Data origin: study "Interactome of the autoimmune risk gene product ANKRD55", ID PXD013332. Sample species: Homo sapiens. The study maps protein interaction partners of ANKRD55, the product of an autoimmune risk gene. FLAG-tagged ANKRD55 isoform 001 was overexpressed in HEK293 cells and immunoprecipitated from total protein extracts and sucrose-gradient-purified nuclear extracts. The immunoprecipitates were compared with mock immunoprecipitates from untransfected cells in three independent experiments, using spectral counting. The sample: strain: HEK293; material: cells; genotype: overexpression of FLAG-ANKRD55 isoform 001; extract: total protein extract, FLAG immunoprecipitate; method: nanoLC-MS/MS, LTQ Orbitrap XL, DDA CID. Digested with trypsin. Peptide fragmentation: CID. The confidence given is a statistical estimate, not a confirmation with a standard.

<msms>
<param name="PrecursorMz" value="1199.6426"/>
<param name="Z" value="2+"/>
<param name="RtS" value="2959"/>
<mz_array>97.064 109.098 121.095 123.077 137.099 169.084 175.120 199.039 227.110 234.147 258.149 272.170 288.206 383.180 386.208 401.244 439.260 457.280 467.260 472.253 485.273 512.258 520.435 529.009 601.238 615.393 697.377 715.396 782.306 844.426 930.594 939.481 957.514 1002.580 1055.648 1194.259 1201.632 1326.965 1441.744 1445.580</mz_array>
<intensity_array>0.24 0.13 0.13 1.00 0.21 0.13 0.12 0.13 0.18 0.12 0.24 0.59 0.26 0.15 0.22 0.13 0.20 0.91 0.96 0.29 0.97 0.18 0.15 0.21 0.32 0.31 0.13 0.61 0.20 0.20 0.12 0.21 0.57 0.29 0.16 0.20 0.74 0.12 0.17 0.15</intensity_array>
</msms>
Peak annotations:
y1 +R: 175.120
y2 +P: 272.170
y4 +AE: 472.253
b6: 485.273
b9 +PDF: 844.426
b10 +L: 957.514
b12 +PF: 1201.632
b6-H2O: 467.260
b10-H2O: 939.481
a6: 457.280
Assignment: VGAGSLPDFLPFLLEQIEAEPR (confidence 90%)
Elemental formula: C111H172N26O33 | Theoretical neutral mass: 2397.2580 Da | Intensity explained: 45% | Cleavages seen: 7 of 21 | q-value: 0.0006 | Protein: Cullin-associated NEDD8-dissociated protein 2 (CAND2, O75155) | Location: 888-909 | Organism: Homo sapiens | Precursor neutral mass: 2397.271 Da | Order not fixed by the main ion series: V1-L6, P7-F9, P11-F12, L13-E18, A19-E20